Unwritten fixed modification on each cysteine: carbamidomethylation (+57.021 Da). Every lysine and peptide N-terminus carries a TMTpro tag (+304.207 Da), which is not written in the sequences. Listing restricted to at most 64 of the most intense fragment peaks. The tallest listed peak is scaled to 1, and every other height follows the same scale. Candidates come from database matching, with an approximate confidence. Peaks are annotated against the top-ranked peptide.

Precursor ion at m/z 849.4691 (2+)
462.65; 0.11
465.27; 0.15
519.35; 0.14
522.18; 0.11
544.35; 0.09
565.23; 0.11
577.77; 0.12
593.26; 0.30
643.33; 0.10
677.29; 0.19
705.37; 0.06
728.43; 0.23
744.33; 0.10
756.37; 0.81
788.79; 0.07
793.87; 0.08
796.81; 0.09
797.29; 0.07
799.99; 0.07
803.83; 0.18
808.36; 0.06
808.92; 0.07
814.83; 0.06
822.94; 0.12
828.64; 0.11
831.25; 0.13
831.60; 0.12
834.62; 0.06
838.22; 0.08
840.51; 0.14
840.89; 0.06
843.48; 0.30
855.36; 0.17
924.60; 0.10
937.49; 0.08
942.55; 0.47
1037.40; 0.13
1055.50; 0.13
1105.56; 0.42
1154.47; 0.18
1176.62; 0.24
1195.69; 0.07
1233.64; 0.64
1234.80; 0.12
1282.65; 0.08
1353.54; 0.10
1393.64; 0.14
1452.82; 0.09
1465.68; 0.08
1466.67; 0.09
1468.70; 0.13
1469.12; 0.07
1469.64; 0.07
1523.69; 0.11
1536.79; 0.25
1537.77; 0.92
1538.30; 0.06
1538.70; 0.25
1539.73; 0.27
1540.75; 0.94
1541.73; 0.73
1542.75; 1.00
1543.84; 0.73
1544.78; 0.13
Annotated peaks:
| m/z | ion |
|---|---|
| 465.27 | b1 |
| 522.18 | b2 |
| 544.35 | y5 |
| 565.23 | a3 |
| 593.26 | b3 |
| 643.33 | y6 |
| 756.37 | b4 or y7 |
| 840.51 | precursor-H2O(2+) |
| 843.48 | y8 |
| 855.36 | b5 |
| 942.55 | y9 |
| 1037.40 | b7-H2O |
| 1055.50 | b7 |
| 1105.56 | y10 |
| 1154.47 | b8 |
| 1176.62 | y11 |
| 1233.64 | y12 |
| 1234.80 | y12 iso1 |
| 1282.65 | b9 |
| 1353.54 | b10 |
| 1452.82 | b11 |
| 1523.69 | b12 |
Proposed sequence: CGAYVSIVQAVAR [99%]
Mods: only the fixed ones
Molecular formula: C68[13C]7H125N19[15N]2O21S
Calculated mass: 1696.9255 Da
Matched intensity: 37%
Protein: Periplasmic aromatic aldehyde oxidoreductase, iron-sulfur subunit YagT (KY5_0467c, A0A291Q1W6)
Organism: Streptomyces formicae
Precursor neutral mass: 1696.924 Da
Stretches of unproven order: S6-I7

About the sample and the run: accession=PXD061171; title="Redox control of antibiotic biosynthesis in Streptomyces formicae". Sample species: Streptomyces formicae. Conditions of this sample: material: whole-cell biomass; medium: SFM agar; time: 5 days growth. Proteolytic enzyme: trypsin. Mass spectrometer Orbitrap Eclipse, fragmentation CID. Fragment tolerance: 0.5 m/z.